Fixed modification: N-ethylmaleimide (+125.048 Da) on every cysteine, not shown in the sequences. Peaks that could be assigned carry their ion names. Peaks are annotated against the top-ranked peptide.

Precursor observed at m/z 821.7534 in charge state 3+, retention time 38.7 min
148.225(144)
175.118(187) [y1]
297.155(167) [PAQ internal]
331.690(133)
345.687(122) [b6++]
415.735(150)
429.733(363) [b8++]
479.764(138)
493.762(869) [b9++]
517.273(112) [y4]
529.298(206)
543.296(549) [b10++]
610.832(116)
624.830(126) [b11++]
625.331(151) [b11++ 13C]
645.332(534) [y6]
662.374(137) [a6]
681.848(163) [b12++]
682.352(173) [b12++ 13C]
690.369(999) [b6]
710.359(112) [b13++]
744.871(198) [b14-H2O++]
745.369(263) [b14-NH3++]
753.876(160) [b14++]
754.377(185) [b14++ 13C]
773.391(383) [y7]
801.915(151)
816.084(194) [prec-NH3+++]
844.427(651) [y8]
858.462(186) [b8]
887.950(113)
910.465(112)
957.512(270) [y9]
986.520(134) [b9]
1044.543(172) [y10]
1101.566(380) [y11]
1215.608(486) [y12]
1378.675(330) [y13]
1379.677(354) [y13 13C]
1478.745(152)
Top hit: LDRPAHPAQVYNGSLAQGAVQDR
Posterior probability: 99%
Modified residues: none | Chemical formula: C105H167N35O34 | Theoretical neutral mass: 2462.2415 Da | Precursor mass error: -1.3 ppm | Explained intensity: 87% | Bond coverage: 13 of 22 | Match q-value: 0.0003 | Neutral mass: 2462.238 Da

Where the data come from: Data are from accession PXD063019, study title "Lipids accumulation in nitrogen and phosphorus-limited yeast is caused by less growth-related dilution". The study covers Yarrowia lipolytica and Rhodotorula toruloides. Proteolysis was carried out with trypsin. Fragmentation by HCD.